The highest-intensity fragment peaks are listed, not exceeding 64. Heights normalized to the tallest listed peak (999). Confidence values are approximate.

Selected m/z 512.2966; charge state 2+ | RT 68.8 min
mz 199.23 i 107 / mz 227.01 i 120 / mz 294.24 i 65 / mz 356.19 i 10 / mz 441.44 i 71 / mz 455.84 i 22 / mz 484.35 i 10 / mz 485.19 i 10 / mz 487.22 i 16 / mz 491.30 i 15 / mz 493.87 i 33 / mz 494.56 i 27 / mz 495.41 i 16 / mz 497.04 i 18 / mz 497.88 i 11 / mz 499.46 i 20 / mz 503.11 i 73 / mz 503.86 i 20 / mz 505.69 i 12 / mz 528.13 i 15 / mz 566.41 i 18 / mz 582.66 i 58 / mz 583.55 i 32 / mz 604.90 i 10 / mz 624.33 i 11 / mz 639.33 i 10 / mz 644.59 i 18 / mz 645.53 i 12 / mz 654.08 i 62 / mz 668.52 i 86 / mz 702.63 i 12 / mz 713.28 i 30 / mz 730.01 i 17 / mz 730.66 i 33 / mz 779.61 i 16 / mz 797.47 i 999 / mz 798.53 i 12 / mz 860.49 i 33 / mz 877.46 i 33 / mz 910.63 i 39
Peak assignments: 294.24: y2+ +FK | 441.44: y3+ +F | 668.52: y5+ +NI | 797.47: y6+ +E | 910.63: y7+ +I | 455.84: y7++ | 227.01: b2+ +LI | 730.66: b6+ | 877.46: b7+ +F | 713.28: b6-NH3+ | 860.49: b7-NH3+ | 199.23: a2+ | 798.53: y6+ isotope
Assignment: LIENIFFK (confidence 0.99)
Modified residues: none; Chemical formula: C51H78N10O12; Monoisotopic mass: 1022.5801 Da; Precursor error: -1.4 ppm; Explained intensity: 74%; Bonds covered: 6 of 7; Observed mass: 1022.579 Da; Residues whose order the peaks leave open: N4-I5

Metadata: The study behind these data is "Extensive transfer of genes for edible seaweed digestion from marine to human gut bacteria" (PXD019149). The sample comes from Bacteroides thetaiotaomicron. Sample conditions: strain: 3731. Enzymatic digestion was performed using trypsin. Setup: LTQ Orbitrap Classic, CID. Fragments were measured at unit resolution, so match them within 0.5 m/z.